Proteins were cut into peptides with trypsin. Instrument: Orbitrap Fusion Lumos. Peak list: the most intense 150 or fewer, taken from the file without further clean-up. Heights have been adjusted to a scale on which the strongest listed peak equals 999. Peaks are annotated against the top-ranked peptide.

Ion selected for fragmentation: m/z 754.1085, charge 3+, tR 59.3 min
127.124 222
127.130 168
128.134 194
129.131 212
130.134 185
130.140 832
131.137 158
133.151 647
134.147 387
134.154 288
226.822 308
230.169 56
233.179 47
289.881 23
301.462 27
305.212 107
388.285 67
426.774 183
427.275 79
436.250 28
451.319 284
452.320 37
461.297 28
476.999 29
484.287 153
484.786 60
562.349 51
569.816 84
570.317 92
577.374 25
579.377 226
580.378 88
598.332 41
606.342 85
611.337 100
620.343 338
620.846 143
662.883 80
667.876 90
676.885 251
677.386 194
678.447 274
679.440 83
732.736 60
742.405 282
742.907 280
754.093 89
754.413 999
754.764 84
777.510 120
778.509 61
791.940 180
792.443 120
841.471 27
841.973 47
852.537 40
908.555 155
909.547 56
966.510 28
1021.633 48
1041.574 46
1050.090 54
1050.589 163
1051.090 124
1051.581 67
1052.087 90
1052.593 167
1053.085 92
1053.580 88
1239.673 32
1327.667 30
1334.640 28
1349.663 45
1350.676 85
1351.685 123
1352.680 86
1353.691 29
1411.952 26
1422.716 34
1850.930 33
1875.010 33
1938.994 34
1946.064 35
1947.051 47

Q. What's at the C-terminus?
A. Lysine, K.

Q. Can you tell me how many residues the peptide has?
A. 12 residues in total.

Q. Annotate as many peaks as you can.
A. 451.319 [y(1)], 579.377 [y(2)], 678.447 [y(3)], 777.510 [y(4)], 908.555 [y(5)], 1021.633 [y(6)], 852.537 [b(2)], 426.774 [b(2)++], 484.287 [b(3)++], 569.816 [b(5)++], 1239.673 [b(6)], 620.343 [b(6)++], 676.885 [b(7)++], 742.405 [b(8)++], 791.940 [b(9)++], 841.471 [b(10)++], 562.349 [y(2)-NH3], 611.337 [b(6)-H2O++], 667.876 [b(7)-H2O++], 305.212 [tag ion], 127.124 [tag reporter], 127.130 [tag reporter], 128.134 [tag reporter], 129.131 [tag reporter], 130.134 [tag reporter], 130.140 [tag reporter], 131.137 [tag reporter], 133.151 [tag reporter], 134.147 [tag reporter], 134.154 [tag reporter], 427.275 [b(2)++ isotope], 452.320 [y(1) isotope], 484.786 [b(3)++ isotope], 570.317 [b(5)++ isotope], 580.378 [y(2) isotope], 620.846 [b(6)++ isotope], 677.386 [b(7)++ isotope], 742.907 [b(8)++ isotope], 778.509 [y(4) isotope], 792.443 [b(9)++ isotope], 841.973 [b(10)++ isotope]

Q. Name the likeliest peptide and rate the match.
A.
  (tmtpro)-K(tmtpro)DDGNTIMVVQK(tmtpro), high, 99%

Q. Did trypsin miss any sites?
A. 1, located after K1.

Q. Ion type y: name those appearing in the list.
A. y1, y2, y3, y4, y5 and y6.

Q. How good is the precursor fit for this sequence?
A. Error -1.8 ppm vs. calculated m/z 754.1099.

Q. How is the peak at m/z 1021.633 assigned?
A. Identity of m/z 1021.633: y(6) - the last 6 residues (IMVVQK), charge 1+.